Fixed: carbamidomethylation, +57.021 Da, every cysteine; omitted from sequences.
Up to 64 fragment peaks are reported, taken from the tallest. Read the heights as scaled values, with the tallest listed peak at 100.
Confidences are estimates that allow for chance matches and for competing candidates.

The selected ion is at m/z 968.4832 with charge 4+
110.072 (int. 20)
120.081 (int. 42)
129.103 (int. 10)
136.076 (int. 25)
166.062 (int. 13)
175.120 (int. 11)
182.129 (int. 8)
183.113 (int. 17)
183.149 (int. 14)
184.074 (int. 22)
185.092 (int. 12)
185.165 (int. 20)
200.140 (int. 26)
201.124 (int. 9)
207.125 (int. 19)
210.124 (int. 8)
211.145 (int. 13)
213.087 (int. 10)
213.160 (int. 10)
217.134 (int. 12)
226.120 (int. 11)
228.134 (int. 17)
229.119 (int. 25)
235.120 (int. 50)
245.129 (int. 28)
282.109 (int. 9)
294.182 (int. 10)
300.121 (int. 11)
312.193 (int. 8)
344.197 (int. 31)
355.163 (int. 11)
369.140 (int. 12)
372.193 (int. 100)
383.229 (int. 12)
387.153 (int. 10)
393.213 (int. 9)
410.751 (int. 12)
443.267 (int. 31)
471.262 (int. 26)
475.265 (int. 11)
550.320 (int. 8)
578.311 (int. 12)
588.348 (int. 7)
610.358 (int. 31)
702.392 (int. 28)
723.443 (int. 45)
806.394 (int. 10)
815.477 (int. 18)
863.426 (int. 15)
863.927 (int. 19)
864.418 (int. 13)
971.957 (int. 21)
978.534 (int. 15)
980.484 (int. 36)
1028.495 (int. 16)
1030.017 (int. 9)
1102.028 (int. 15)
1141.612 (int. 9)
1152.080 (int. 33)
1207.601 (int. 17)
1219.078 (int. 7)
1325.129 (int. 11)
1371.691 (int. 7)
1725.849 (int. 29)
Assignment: IPTAINIPITTSPDSFFISEDEFEDRFGFPRPSK
ID confidence: 0.90
Modified residues: none; Chemical formula: C178H264N42O55; Calculated mass: 3869.9152 Da; Intensity explained: 26%; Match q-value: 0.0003; Organism: Neurospora crassa; Precursor neutral mass: 3869.904 Da; Stretches of unproven order: I1-P2, I5-N6, P8-S12, P13-D14, S15-F16, S19-E20, E22-K34
Peak assignments:
  120.08 imm. F
  129.10 y1-H2O
  183.15 a2
  211.15 b2
  282.11 int(SPD-H2O)
  294.18 b3-H2O
  300.12 int(SPD)
  312.19 b3
  383.23 b4
  387.15 int(SPDS)
  610.36 b6
  723.44 b7
  806.39 y13++
  863.93 y14++
  971.96 y16++
  1028.50 y17++
  1102.03 y18++
  1219.08 y20++
  1325.13 y22++

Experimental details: The sample is from Neurospora crassa. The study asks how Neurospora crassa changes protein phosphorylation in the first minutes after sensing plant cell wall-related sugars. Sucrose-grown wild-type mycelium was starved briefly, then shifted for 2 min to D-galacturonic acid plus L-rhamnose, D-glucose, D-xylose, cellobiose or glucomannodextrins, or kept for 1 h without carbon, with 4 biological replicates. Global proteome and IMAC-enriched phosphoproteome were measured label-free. Sample conditions: strain: FGSC 2489; genotype: wild type; medium: Vogel's salts, pre-grown on 2% sucrose; treatment: cellobiose; dose: 0.5%; time: 2 minute. The digesting enzyme was trypsin. Measured on Q Exactive.